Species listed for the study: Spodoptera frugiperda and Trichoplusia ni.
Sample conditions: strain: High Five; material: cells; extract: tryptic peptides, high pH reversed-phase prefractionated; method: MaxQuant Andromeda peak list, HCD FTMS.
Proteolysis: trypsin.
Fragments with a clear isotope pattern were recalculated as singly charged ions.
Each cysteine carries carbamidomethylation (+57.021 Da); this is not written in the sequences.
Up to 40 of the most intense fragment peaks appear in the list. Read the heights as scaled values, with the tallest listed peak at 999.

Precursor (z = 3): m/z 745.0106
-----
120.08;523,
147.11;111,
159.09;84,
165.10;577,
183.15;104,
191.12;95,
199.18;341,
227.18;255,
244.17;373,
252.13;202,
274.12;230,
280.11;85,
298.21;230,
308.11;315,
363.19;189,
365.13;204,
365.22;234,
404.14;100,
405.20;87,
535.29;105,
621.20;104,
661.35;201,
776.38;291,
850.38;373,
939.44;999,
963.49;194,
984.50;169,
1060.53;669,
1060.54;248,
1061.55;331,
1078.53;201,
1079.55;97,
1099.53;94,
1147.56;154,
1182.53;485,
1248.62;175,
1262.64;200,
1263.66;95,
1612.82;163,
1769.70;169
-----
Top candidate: [-17.0265]-QMSM[+15.9949]GSPPGLTSPLNMSIEEK
Confidence in the match: weak
Also possible: [-17.0265]-QM[+15.9949]SMGSPPGLTSPLNMSIEEK - weak
The fragments leave the site open.
Labelled peaks, assuming the first: y9+ (1060.53) | y7+ (850.38) | internal PPGL (365.22) | internal PPG (252.13) | y8+ (963.49) | y11+ (1248.62) | y15+ (1612.82) | y10+ (1147.56) | y1+ (147.11) | b6+ (621.20) | y3+ (405.20)